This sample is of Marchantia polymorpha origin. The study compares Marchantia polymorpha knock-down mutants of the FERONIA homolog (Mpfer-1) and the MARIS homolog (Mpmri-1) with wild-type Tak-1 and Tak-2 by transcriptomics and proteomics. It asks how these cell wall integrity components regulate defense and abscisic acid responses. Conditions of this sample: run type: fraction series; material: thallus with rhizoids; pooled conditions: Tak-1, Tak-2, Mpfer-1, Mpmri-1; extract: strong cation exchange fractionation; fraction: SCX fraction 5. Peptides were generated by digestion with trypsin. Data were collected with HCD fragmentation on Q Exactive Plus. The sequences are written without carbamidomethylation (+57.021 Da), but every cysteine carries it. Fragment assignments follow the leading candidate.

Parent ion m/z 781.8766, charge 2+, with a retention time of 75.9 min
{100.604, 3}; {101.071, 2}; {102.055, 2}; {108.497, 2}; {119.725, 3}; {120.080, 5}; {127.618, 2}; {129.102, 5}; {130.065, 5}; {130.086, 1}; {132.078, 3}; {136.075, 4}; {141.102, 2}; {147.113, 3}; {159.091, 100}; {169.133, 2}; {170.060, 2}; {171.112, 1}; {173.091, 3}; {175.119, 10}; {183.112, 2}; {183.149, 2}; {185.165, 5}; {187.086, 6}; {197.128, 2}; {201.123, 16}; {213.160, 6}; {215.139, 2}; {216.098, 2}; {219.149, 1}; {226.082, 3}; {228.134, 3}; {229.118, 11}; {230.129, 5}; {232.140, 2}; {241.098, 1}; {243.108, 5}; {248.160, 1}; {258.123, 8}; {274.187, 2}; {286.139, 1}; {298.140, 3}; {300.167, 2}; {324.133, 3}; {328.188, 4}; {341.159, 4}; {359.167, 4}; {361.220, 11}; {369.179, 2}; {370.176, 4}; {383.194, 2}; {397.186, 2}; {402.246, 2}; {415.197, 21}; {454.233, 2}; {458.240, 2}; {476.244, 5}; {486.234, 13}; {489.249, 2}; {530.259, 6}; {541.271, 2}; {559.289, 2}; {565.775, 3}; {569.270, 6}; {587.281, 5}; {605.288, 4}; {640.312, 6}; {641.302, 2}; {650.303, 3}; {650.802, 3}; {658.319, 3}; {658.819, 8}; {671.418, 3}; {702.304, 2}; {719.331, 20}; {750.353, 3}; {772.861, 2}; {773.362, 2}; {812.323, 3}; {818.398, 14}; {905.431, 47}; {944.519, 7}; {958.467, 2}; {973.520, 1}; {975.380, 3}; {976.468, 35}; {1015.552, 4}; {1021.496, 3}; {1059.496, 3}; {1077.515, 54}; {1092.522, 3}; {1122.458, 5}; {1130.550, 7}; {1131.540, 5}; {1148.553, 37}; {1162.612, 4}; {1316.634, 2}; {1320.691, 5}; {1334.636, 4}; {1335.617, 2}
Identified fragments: 159.091 -> imm(W) | 1077.515 -> y10 | 905.431 -> y8 | 1148.553 -> y11 | 976.468 -> y9 | 415.197 -> b3 | 719.331 -> y6 | 201.123 -> a2 | 818.398 -> y7 | 486.234 -> b4 | 361.220 -> y3 | 229.118 -> b2 | 175.119 -> y1 | 258.123 -> int(WA) | 658.819 -> y12-H2O^2 | 1130.550 -> y11-H2O | 569.270 -> b5-H2O | 530.259 -> y10-H2O^2 | 640.312 -> b6-H2O | 230.129 -> int(WA-CO) | 476.244 -> y4 | 587.281 -> b5 | 605.288 -> y5 | 1334.636 -> y12 | 658.319 -> b6 | 565.775 -> y11-H2O^2 | 1059.496 -> y10-H2O | 173.091 -> int(AT) | 300.167 -> int(LW) | 559.289 -> a5 | 458.240 -> a4 | 397.186 -> b3-H2O | 958.467 -> b9 | 773.362 -> p-NH3^2 | 702.304 -> y6-NH3 | 102.055 -> imm(E) | 274.187 -> y2
What it could be: {"DLWATASVNEDSVR": "99%"}
PTMs: none
Calculated mass: 1561.7372 Da
Precursor error: +0.9 ppm
Explained intensity: 72%
Cleavages seen: 12 of 13
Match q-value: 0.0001
Order taken from the database: D1-L2